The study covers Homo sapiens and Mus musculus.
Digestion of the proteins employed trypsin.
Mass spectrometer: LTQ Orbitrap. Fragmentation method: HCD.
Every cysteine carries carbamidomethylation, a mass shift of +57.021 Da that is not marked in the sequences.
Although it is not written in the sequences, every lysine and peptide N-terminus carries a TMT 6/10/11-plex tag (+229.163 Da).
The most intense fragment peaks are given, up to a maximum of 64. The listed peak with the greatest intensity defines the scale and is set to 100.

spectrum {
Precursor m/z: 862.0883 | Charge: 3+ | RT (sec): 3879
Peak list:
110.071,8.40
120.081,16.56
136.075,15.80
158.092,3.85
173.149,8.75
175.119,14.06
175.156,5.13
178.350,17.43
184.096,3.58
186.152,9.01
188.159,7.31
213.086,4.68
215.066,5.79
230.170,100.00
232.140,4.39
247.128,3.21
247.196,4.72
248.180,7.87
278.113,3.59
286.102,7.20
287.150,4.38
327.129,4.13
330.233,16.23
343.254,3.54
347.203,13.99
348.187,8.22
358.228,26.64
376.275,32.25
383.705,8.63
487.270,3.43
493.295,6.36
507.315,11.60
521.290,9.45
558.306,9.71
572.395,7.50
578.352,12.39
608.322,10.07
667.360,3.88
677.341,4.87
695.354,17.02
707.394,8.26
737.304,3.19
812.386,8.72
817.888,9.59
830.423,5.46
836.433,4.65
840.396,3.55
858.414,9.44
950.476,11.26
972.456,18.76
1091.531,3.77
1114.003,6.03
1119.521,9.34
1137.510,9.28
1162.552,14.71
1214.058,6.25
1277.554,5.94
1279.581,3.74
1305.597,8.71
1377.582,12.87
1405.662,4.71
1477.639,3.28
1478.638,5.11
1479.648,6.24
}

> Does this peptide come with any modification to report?
No modification to report.

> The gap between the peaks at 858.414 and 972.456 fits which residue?
The residue mass of asparagine (N) is 114.043, which matches the gap of 114.042.

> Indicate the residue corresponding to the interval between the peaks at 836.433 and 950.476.
A residue mass of 114.043, that of asparagine (N), matches the observed gap of 114.043.

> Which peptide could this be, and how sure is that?
QYSSYNFFRPDNEEAMK
Match confidence: 0.99
Not ruled out: none found

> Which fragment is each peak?
230.170: intact tag
376.275: y1
358.228: b1
972.456: b6
695.354: b4
120.081: imm F
330.233: a1
136.075: imm Y
1162.552: y8
578.352: y3
507.315: y2
950.476: y6
608.322: b3
817.888: b11 2+
521.290: b2
858.414: b5
1119.521: b7
707.394: y4
493.295: a2
1114.003: y16 2+
830.423: a5
677.341: b4-H2O
1405.662: b9-NH3
213.086: PD internal
836.433: y5
327.129: PDN internal
667.360: a4
1091.531: a7
278.113: YN internal
840.396: b5-H2O

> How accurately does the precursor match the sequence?
That is an error of -1.5 ppm, since the calculated m/z is 862.0896.

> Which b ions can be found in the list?
b1, b2, b3, b4, b5, b6, b7 and b11.

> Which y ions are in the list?
y1, y2, y3, y4, y5, y6, y8 and y16.

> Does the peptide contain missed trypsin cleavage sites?
No.